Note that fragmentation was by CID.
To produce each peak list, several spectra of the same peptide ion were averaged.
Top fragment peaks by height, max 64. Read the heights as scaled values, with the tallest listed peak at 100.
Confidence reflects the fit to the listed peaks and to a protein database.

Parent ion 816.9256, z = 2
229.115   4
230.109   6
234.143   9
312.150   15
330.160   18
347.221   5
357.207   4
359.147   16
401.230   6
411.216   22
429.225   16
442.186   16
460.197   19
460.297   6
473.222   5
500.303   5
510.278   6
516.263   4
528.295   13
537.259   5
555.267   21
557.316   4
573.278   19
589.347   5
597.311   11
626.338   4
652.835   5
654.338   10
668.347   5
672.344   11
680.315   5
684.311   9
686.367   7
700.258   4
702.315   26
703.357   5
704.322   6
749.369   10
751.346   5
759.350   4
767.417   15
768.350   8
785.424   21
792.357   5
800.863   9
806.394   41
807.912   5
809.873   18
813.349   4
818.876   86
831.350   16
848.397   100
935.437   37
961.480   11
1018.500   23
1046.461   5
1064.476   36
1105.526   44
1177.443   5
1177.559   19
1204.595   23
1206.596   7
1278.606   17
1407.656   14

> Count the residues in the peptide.
A total of 16 residues.

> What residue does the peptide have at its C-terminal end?
Arginine, symbol R.

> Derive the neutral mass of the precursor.
First m/z − 1.00728, then × 2: 1631.837 Da.

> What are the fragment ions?
ion	m/z
y6	680.315
y7	751.346
y8	848.397
y9	961.480
y10	1018.500
y11	1105.526
y12	1204.595
b2	229.115
b3	330.160
b4	429.225
b5	528.295
b7	672.344
b8	785.424
b3-18	312.150
b4-18	411.216
b5-18	510.278
b6-18	597.311
b7-18	654.338
b8-18	767.417
a4	401.230
a5	500.303
parent-18^2+	807.912
internal VSGL	357.207

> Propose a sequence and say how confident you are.
* EVTVVSGLPASTSTER: 0.99

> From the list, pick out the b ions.
b2, b3, b4, b5, b7 and b8.